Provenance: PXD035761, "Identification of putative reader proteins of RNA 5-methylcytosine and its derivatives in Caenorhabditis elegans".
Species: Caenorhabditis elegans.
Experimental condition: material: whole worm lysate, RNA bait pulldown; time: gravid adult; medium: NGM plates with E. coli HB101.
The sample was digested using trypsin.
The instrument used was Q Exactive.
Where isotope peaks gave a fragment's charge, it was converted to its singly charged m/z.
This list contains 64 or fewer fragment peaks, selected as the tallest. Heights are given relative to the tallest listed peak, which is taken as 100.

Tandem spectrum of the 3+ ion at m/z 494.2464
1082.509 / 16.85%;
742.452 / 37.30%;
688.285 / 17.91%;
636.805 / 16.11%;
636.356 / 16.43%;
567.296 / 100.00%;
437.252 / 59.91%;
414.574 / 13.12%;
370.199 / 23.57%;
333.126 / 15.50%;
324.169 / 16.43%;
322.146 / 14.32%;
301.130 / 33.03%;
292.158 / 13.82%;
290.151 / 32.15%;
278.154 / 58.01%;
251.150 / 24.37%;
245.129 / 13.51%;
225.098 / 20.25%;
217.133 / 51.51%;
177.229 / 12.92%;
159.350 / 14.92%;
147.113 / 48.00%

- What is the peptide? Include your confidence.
  HSVLSNEFAAFMK
Posterior probability: 0.99

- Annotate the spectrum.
  y5 567.296 | b4 437.252 | y2 278.154 | y1 147.113 | internal FAA 290.151 | b2 225.098 | b3 324.169

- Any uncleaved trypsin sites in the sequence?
  Missed cleavages: none.

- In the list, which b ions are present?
  b2, b3 and b4.

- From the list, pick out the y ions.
  y1, y2 and y5.

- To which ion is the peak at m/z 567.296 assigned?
  Ion y5 is the peak at m/z 567.296: the last 5 residues (AAFMK), charge 1+.